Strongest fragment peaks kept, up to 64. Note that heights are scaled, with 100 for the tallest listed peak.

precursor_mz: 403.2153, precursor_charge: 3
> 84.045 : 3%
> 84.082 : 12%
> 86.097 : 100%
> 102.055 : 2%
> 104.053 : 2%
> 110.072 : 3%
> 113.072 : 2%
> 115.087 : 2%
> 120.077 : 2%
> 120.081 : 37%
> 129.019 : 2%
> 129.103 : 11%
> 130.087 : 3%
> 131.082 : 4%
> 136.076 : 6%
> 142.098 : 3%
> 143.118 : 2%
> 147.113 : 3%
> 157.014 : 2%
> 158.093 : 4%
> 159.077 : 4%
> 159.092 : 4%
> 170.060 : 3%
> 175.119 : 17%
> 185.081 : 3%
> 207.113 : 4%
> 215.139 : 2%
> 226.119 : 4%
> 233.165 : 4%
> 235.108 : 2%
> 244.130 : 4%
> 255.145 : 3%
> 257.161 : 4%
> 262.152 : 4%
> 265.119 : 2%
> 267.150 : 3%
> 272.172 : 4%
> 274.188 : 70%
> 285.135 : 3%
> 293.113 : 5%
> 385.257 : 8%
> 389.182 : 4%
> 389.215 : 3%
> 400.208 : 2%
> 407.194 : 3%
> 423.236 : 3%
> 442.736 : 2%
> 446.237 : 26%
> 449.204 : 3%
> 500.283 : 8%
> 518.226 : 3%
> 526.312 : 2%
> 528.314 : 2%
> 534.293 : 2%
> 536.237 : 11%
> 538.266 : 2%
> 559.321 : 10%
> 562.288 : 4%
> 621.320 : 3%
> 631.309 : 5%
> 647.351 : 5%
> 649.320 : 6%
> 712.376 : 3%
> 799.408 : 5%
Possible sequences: {"DKYEIIGDVR": "99%"}
Modifications: none
Elemental formula: C53H86N14O18
From protein: Alanine--glyoxylate aminotransferase 2, mitochondrial (LOC127370292, A0A8C4HAX1)
Protein positions: 427-436
Neutral mass: 1206.624 Da
Residues the ladder does not order: D1-K2
Marked peaks:
> 84.045 : 3% imm. E-H2O
> 84.082 : 12% imm. K-NH3
> 86.097 : 100% imm. L/I
> 102.055 : 2% imm. E
> 104.053 : 2% unknown
> 110.072 : 3% unknown
> 113.072 : 2% unknown
> 115.087 : 2% unknown
> 120.077 : 2% unknown
> 120.081 : 37% unknown
> 129.019 : 2% unknown
> 129.103 : 11% unknown
> 130.087 : 3% unknown
> 131.082 : 4% unknown
> 136.076 : 6% imm. Y
> 142.098 : 3% unknown
> 143.118 : 2% unknown
> 147.113 : 3% unknown
> 157.014 : 2% unknown
> 158.093 : 4% y1-NH3
> 159.077 : 4% unknown
> 159.092 : 4% unknown
> 170.060 : 3% unknown
> 175.119 : 17% y1
> 185.081 : 3% unknown
> 207.113 : 4% unknown
> 215.139 : 2% unknown
> 226.119 : 4% b2-H2O
> 233.165 : 4% unknown
> 235.108 : 2% unknown
> 244.130 : 4% b2
> 255.145 : 3% unknown
> 257.161 : 4% y2-NH3
> 262.152 : 4% unknown
> 265.119 : 2% int. YE-CO
> 267.150 : 3% unknown
> 272.172 : 4% unknown
> 274.188 : 70% y2
> 285.135 : 3% unknown
> 293.113 : 5% int. YE
> 385.257 : 8% unknown
> 389.182 : 4% b3-H2O
> 389.215 : 3% y3
> 400.208 : 2% unknown
> 407.194 : 3% b3
> 423.236 : 3% unknown
> 442.736 : 2% unknown
> 446.237 : 26% y4
> 449.204 : 3% unknown
> 500.283 : 8% unknown
> 518.226 : 3% b4-H2O
> 526.312 : 2% unknown
> 528.314 : 2% unknown
> 534.293 : 2% int. KYEI
> 536.237 : 11% b4
> 538.266 : 2% unknown
> 559.321 : 10% y5
> 562.288 : 4% unknown
> 621.320 : 3% unknown
> 631.309 : 5% b5-H2O
> 647.351 : 5% unknown
> 649.320 : 6% b5
> 712.376 : 3% unknown
> 799.408 : 5% unknown

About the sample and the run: The sample originates from Dicentrarchus labrax. The sample: material: liver; time: 85 days of feeding. Proteins were subjected to digestion with trypsin. Instrument | Q Exactive.